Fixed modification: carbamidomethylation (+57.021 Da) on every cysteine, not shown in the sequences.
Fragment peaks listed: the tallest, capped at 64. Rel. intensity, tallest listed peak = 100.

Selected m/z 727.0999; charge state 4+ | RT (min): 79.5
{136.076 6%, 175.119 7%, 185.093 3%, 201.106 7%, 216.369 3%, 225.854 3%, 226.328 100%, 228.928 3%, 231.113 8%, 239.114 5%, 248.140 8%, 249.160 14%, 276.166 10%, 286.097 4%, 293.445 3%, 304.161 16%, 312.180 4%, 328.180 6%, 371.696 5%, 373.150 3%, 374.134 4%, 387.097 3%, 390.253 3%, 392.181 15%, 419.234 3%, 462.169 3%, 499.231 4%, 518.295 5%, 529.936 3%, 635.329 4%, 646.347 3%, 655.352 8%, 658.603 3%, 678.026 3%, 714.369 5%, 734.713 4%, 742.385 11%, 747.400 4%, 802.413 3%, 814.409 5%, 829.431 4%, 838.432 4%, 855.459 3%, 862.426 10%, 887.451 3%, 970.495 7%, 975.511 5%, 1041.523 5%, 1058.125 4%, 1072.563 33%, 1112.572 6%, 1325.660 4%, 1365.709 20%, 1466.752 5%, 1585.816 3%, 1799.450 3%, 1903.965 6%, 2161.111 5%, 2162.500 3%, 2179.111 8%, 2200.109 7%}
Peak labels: y1 at 175.119; y2 at 304.161; y5 at 646.347; y6 at 747.400; y7 at 862.426; y8 at 975.511; y9 at 1072.563; y20 at 2200.109; b3-H2O at 373.150; b3-NH3 at 374.134; a2 at 248.140
Candidate: QFDSPMPSPFHGGSFTLPLDTVKDER
Confidence in the match: 0.90
Modifications: none
Theoretical neutral mass: 2904.3752 Da
Precursor mass error: -1.6 ppm
Explained intensity: 22%
Backbone bonds with an ion: 8 of 25
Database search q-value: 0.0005
Source protein: Microtubule-associated protein 2 (Map2, P15146)
Position in protein: 308-333
Neutral mass: 2904.370 Da
Residues the ladder does not order: Q1-M6, P7-L17, V22-D24

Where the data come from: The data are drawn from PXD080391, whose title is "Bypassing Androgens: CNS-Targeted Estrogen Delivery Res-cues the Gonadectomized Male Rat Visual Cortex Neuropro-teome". This sample is of Rattus norvegicus origin. Experimental condition: strain: Brown Norway; material: visual cortex; treatment: orchiectomy. Proteins were subjected to digestion with trypsin. Spectra from Orbitrap Exploris 480.